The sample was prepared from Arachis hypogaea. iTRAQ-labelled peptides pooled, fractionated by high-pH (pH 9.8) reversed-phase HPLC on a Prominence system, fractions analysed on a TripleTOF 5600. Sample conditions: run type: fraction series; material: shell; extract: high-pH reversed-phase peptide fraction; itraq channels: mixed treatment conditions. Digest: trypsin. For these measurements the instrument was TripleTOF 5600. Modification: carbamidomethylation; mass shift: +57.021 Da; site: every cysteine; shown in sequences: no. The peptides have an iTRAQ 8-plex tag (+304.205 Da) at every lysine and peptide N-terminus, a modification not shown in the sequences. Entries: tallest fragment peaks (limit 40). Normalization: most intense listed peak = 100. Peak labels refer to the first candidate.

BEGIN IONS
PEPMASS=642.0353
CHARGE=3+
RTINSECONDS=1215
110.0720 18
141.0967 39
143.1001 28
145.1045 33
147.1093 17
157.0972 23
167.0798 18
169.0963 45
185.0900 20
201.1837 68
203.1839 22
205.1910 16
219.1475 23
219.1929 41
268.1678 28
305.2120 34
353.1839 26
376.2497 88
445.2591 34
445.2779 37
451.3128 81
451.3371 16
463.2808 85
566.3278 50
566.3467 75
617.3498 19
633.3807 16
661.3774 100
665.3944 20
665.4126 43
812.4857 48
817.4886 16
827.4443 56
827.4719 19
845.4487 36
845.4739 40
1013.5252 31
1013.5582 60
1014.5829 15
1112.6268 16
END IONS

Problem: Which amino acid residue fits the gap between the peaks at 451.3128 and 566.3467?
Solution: The match is aspartate (D): gap 115.0339, residue mass 115.0269.

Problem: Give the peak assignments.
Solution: 451.31 (y1), 566.35 (y2), 665.41 (y3), 812.49 (y4), 376.25 (b1), 463.28 (b2), 661.38 (b4), 845.47 (b6), 1013.56 (b8), 1112.63 (b9), 445.28 (b2-H2O), 827.44 (b6-H2O), 169.10 (internal PA), 268.17 (internal PAV), 353.18 (internal PSPA), 305.21 (cleaved tag)

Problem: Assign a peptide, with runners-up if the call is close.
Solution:
1) ASPTPSPAVFVDK (99%)

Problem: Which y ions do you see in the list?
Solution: y1, y2, y3 and y4.

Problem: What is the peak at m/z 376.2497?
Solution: m/z 376.2497, ion b1, the first residue (A), charge 1+.

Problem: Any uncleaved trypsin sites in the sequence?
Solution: Missed cleavages: none.

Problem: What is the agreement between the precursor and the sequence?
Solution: Error -4.5 ppm vs. calculated m/z 642.0382.